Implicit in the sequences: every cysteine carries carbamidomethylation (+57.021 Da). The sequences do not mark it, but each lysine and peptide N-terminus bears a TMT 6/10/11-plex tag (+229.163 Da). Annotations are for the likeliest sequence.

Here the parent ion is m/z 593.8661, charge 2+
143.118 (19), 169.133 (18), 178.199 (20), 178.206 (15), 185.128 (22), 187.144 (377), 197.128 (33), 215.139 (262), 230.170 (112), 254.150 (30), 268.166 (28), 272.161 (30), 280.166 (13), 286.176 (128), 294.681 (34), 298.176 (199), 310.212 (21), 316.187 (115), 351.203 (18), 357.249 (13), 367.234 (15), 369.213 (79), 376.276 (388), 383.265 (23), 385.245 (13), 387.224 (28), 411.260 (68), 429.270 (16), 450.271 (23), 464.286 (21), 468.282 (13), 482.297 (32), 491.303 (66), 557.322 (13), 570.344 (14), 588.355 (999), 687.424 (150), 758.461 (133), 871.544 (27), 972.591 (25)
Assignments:
376.276: y1
491.303: y2
588.355: y3
758.461: y5
429.270: b2
570.344: y3-18
468.282: b3-18
268.166: GLP internal
230.170: cleaved tag
Proposed sequence: AQGLPDK (fairly high)
Formula: C47[13C]8H93N11[15N]2O15
Calculated mass: 1185.7123 Da
Matched intensity: 48%
Backbone bonds with an ion: 4 of 6
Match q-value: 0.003
Protein match: Synaptotagmin-16 (Syt16, Q7TN83)
Position in protein: 368-374
Organism: Mus musculus
Measured neutral mass: 1185.718 Da

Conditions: Taxon: Mus musculus. Sample conditions: run type: fraction series; material: liver; genotype: Hlcs floxed; time: 24 h fasted; tmt mix: eGFP-injected control and iCre-injected Hlcs liver knockout; fraction: 14. Digestion was done with trypsin. The spectra come from Orbitrap Fusion Lumos, and fragmentation was by HCD.